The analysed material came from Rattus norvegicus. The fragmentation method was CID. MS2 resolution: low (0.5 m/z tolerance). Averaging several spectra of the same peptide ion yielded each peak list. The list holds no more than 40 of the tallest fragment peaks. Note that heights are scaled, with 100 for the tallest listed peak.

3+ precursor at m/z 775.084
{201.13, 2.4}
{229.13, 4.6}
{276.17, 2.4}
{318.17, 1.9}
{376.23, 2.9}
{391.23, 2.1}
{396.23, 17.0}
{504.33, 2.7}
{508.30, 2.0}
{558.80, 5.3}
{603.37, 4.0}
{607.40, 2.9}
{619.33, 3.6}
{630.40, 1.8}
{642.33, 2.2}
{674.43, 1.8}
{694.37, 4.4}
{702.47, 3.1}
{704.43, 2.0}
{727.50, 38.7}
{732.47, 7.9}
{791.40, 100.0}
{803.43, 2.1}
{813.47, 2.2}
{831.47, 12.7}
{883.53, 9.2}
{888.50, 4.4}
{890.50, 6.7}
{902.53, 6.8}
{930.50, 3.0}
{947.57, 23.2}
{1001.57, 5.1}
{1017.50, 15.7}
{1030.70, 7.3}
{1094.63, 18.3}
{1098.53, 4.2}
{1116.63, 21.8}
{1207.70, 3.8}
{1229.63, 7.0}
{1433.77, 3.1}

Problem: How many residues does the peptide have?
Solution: Peptide length = 21 residues.

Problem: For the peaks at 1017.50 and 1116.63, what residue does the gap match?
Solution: Subtraction gives 99.13, which matches the residue mass of valine (V) (99.07).

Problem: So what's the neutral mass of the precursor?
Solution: 2322.230 Da, i.e. (m/z − 1.00728) × 3.

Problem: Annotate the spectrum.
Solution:
508.30	y4
607.40	y5
694.37	y6
791.40	y7
396.23	y7^2
890.50	y8
947.57	y9
1094.63	y10
1207.70	y11
229.13	b2
376.23	b3
504.33	b4
619.33	b5
732.47	b6
831.47	b7
902.53	b8
1017.50	b9
1116.63	b10
558.80	b10^2
1229.63	b11
1433.77	b13
930.50	y9-NH3
702.47	y13-H2O^2
813.47	b7-H2O
1098.53	b10-H2O
201.13	a2

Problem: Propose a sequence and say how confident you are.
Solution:
1. DLFKDLVADVIFGVPSVM[+15.9949]VSR (prob. 99%)

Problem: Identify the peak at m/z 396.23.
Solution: At m/z 396.23: y7^2, corresponding to the last 7 residues (PSVMVSR), charge 2+.

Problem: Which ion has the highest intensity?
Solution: The ion at m/z 791.40 is y7, corresponding to the last 7 residues (PSVMVSR), charge 1+.

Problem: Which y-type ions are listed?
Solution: y4, y5, y6, y7, y8, y9, y10 and y11.

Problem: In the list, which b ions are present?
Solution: b2, b3, b4, b5, b6, b7, b8, b9, b10, b11 and b13.